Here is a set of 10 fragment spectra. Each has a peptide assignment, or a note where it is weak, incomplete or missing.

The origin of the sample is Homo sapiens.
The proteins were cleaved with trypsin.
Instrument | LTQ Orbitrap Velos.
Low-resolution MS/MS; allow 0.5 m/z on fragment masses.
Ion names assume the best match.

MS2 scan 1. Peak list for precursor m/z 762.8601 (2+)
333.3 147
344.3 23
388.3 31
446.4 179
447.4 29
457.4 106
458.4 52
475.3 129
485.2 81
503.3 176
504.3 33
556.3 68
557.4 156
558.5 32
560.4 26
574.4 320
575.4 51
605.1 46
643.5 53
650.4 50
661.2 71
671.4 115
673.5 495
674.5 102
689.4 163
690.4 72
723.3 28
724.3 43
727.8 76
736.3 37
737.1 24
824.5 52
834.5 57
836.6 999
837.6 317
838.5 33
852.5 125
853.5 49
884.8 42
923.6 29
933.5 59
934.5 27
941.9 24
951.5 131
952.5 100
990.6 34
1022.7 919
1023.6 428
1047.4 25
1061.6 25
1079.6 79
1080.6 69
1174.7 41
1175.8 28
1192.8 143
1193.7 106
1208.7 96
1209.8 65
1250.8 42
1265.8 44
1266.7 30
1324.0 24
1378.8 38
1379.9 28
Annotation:
333.3: y3
446.4: y4
447.4: y4 M+1
475.3: a5
485.2: b5-H2O
503.3: b5
504.3: b5 M+1
556.3: y5-H2O
557.4: y5-NH3
558.5: y5-NH3 M+1
574.4: y5
575.4: y5 M+1
605.1: y9^2
671.4: b6-H2O
673.5: y6
674.5: y6 M+1
689.4: b6
690.4: b6 M+1
824.5: a7
834.5: b7-H2O
836.6: y7
837.6: y7 M+1
852.5: b7
853.5: b7 M+1
933.5: b8-H2O
951.5: b8
952.5: b8 M+1
1022.7: y8
1023.6: y8 M+1
1061.6: b9-H2O
1079.6: b9
1174.7: b10-H2O
1175.8: b10-H2O M+1
1192.8: b10
1193.7: b10 M+1
1208.7: y9
1209.8: y9 M+1
1265.8: y10
1266.7: y10 M+1
1378.8: b12
1379.9: b12 M+1
Rank 1: N[+0.9840]SGGWWYVQIGEK
Probability: 0.98
Modifications: deamidation on N1 | Monoisotopic mass: 1523.7045 Da | Mass error: +0.8 ppm | From protein: SH3 and PX domain-containing protein 2A (SH3PXD2A, Q5TCZ1) | Stretches of unproven order: N1-G3, G11-E12

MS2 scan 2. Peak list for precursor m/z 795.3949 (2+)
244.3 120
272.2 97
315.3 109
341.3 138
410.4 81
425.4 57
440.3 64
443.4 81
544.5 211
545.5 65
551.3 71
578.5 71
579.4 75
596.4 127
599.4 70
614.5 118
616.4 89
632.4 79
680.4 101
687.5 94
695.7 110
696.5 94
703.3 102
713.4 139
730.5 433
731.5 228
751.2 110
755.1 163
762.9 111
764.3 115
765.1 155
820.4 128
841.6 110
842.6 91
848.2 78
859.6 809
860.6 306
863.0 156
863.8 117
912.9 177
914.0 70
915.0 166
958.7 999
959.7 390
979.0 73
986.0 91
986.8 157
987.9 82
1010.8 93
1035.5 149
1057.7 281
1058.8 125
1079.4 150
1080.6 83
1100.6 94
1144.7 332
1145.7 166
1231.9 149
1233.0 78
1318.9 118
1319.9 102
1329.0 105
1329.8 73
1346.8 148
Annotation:
244.3: a2 or y2
272.2: b2
315.3: y3
341.3: b3-H2O
425.4: y4-H2O
443.4: y4
544.5: y5
545.5: y5 M+1
614.5: b6-H2O
616.4: y11^2
632.4: b6
730.5: y6
859.6: y7
958.7: y8
959.7: y8 M+1
1057.7: y9
1058.8: y9 M+1
1144.7: y10
1145.7: y10 M+1
1231.9: y11
1233.0: y11 M+1
1318.9: y12
1319.9: y12 M+1
1346.8: b12
Rank 1: [+27.9949]-KDSSSVVEWTQAPK
Probability: 0.55
Alternatives: K[+27.9949]DSSSVVEWTQAPK (prob. 0.30)
The doubt is over which residue is modified.
From protein: TBC1 domain family member 15 (TBC1D15, Q8TC07)

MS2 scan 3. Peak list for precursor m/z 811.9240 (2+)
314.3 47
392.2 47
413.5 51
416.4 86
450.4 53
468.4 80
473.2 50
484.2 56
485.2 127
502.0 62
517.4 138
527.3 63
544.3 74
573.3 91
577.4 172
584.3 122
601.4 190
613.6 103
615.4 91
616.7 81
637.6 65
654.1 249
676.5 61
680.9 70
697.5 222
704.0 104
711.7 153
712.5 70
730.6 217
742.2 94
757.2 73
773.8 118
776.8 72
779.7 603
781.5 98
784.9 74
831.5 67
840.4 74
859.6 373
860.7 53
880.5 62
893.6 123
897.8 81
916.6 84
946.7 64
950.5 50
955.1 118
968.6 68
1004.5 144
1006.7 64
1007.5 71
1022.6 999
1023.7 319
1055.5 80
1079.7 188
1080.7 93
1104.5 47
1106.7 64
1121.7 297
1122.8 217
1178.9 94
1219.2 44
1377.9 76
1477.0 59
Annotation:
416.4: y4
484.2: b4-H2O
485.2: b4-NH3
517.4: y5
573.3: a5
584.3: b5-NH3
601.4: b5
616.7: y6
654.1: y11^2
711.7: y12^2
730.6: y7
859.6: y8
860.7: y8 M+1
893.6: b7
1007.5: b8
1022.6: y9
1023.7: y9 M+1
1106.7: b9
1121.7: y10
1122.8: y10 M+1
1377.9: b12
Rank 1: SNDK[+57.0215]VYENVTGLVK
Probability: 0.35
Alternatives: [+57.0215]-SNDKVYENVTGLVK (prob. 0.20); SND[+57.0215]KVYENVTGLVK (prob. 0.15)
The doubt is over which residue is modified.

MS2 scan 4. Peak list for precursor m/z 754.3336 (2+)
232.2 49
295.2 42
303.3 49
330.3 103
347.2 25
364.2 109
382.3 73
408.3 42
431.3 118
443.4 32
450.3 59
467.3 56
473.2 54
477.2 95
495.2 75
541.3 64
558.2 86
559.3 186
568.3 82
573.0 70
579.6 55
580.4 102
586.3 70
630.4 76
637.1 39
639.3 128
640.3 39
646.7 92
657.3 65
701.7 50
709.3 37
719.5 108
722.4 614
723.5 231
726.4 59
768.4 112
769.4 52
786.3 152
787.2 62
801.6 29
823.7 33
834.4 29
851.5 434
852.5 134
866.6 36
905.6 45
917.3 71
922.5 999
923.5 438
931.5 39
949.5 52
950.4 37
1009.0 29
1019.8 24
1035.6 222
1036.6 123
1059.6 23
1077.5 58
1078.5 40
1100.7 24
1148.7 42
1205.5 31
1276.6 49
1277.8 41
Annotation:
232.2: y2
295.2: b4-H2O
303.3: y3
431.3: y4
473.2: b5
541.3: y5-H2O
558.2: a6
559.3: y5
568.3: b6-H2O
586.3: b6
639.3: b7-H2O
640.3: b7-H2O M+1
657.3: b7
722.4: y6
723.5: y6 M+1
768.4: b8-H2O
769.4: b8-H2O M+1
786.3: b8
787.2: b8 M+1
834.4: y7-NH3
851.5: y7
852.5: y7 M+1
905.6: y8-NH3
922.5: y8
923.5: y8 M+1
931.5: b9-H2O
949.5: b9
950.4: b9 M+1
1035.6: y9
1036.6: y9 M+1
1059.6: b10-H2O
1077.5: b10
1078.5: b10 M+1
1205.5: b11
1276.6: b12
1277.8: b12 M+1
Rank 1: S[-18.0106]GDAC[+57.0215]IAEYQQAGR
Probability: 0.60
Alternatives: SGD[-18.0106]AC[+57.0215]IAEYQQAGR (prob. 0.25)
The doubt is over which residue is modified.
From protein: Bifunctional ligase/repressor BirA (birA, P06709)

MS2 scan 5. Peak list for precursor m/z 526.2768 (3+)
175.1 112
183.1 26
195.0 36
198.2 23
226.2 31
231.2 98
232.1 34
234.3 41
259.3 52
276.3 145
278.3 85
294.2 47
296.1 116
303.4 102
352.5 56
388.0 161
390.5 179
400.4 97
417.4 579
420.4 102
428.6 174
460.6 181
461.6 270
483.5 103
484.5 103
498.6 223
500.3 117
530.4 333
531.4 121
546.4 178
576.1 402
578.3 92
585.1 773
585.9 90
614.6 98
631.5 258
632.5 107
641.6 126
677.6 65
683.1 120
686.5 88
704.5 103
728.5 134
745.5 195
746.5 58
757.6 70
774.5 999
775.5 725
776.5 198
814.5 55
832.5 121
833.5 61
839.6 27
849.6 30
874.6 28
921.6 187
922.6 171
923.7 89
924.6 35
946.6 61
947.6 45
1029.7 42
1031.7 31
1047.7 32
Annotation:
175.1: y1
278.3: b3-H2O
296.1: b3
303.4: y2
390.5: y10^3
417.4: y3
460.6: y12^3
483.5: y13^3
530.4: y4
531.4: y4 M+1
546.4: b5
576.1: y10-H2O^2
585.1: y10^2
631.5: y5
632.5: y5 M+1
641.6: y11^2
704.5: b7
745.5: y6
746.5: y6 M+1
814.5: b8-H2O
832.5: b8
833.5: b8 M+1
946.6: b9
947.6: b9 M+1
1031.7: y9
1047.7: b10
Rank 1: ES[-18.0106]PLHGTQNTINKR
Probability: 0.55
Alternatives: E[-18.0106]SPLHGTQNTINKR (prob. 0.20); ESPLHGT[-18.0106]QNTINKR (prob. 0.15)
The doubt is over which residue is modified.
From protein: Avidin (AVD, P02701)

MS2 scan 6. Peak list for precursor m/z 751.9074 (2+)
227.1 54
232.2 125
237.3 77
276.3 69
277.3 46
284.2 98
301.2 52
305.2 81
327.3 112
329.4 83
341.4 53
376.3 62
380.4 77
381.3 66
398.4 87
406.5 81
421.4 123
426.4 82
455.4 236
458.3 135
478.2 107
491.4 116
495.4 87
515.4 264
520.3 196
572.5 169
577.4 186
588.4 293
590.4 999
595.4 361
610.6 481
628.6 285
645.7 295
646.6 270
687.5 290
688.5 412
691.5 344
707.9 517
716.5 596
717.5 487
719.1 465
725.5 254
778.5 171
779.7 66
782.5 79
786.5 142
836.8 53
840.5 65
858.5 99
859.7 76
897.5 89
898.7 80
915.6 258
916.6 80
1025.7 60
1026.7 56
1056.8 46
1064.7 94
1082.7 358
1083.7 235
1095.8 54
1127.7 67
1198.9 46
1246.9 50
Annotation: no assignments
Rank 1: not identified

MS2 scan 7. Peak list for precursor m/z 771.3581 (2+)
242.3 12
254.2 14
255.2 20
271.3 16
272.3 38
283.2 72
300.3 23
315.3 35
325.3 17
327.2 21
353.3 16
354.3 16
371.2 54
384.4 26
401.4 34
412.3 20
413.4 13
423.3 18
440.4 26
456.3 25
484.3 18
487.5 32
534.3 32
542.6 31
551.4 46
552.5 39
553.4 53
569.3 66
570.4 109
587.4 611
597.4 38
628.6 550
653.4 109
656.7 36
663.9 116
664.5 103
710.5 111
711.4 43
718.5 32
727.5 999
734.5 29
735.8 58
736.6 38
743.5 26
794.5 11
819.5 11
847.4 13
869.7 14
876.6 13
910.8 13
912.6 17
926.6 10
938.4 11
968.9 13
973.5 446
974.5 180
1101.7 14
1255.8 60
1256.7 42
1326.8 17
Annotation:
384.4: b4
401.4: y7-H2O^2
569.3: b6
628.6: y12^2
663.9: y13^2
973.5: y9
974.5: y9 M+1
1255.8: y12
1256.7: y12 M+1
Rank 1: SQAPGQPGAS[+27.9949]QWGSR
Probability: 0.45
Alternatives: SQAPGQPGASQWGS[+27.9949]R (prob. 0.40)
The doubt is over which residue is modified.
From protein: DAZ-associated protein 1 (DAZAP1, Q96EP5)

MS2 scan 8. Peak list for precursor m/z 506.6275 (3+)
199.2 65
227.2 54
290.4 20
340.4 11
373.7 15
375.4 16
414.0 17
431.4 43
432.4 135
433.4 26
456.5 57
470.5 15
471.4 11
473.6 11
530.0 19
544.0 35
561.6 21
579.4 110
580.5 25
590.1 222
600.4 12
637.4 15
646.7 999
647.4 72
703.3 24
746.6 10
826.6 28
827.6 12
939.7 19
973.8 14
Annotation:
227.2: b2
340.4: b3
432.4: y4
433.4: y4 M+1
544.0: b9^2
561.6: y9^2
579.4: y5
580.5: y5 M+1
590.1: y10^2
646.7: y11^2
703.3: y12^2
826.6: b7
827.6: b7 M+1
939.7: b8
Rank 1: LIIGDKE[+57.0215]IFGISR
Probability: 0.30
Alternatives: LIIGD[+57.0215]KEIFGISR (prob. 0.25); LIIGDK[+57.0215]EIFGISR (prob. 0.20)
The doubt is over which residue is modified.

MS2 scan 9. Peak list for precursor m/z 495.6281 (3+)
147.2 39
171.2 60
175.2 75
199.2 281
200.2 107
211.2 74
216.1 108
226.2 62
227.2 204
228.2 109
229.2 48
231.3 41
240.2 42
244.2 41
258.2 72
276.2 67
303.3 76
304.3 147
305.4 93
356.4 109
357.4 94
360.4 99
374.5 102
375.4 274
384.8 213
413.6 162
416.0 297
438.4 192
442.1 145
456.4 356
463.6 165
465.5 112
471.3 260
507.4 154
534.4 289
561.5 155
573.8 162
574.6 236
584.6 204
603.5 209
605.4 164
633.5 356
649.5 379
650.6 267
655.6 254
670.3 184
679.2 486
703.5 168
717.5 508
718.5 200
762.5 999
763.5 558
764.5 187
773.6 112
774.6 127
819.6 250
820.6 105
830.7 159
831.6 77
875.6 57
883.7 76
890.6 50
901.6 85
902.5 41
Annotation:
147.2: y1
356.4: b3-H2O
374.5: b3
384.8: y7^2
416.0: b7^2
438.4: y4-H2O
456.4: y4
584.6: y5
655.6: y6
670.3: b12^2
717.5: b6
718.5: b6 M+1
830.7: b7
831.6: b7 M+1
883.7: y8
901.6: b8
902.5: b8 M+1
Rank 1: [+57.0215]-KTSEVDLAKPLVK
Probability: 0.30
Alternatives: K[+57.0215]TSEVDLAKPLVK (prob. 0.20); KTSE[+57.0215]VDLAKPLVK (prob. 0.10)
The doubt is over which residue is modified.

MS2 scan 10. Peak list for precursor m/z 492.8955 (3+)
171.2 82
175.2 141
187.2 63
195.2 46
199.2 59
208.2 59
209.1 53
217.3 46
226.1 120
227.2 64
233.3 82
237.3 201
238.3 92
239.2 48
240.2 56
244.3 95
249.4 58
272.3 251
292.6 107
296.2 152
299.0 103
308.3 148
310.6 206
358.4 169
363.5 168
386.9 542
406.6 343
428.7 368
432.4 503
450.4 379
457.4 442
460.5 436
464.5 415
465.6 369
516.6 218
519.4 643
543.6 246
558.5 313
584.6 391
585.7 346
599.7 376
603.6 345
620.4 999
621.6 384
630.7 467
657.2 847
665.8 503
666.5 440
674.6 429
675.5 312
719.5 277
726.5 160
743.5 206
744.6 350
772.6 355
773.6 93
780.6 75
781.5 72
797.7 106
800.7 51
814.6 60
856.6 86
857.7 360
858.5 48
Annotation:
175.2: y1
226.1: b2-H2O
244.3: b2
272.3: y2
432.4: y3
519.4: y4
603.6: b12^2
620.4: y5
621.6: y5 M+1
726.5: b8-H2O
744.6: b8
857.7: b9
858.5: b9 M+1
Rank 1: KDADAN[+0.9840]AGLTSC[+57.0215]PR
Probability: 0.85
Modifications: deamidation on N6 and carbamidomethylation on C12 | Monoisotopic mass: 1475.6675 Da | Mass error: -1.9 ppm | From protein: SH3 and PX domain-containing protein 2A (SH3PXD2A, Q5TCZ1) | Stretches of unproven order: K1-D2, A3-G8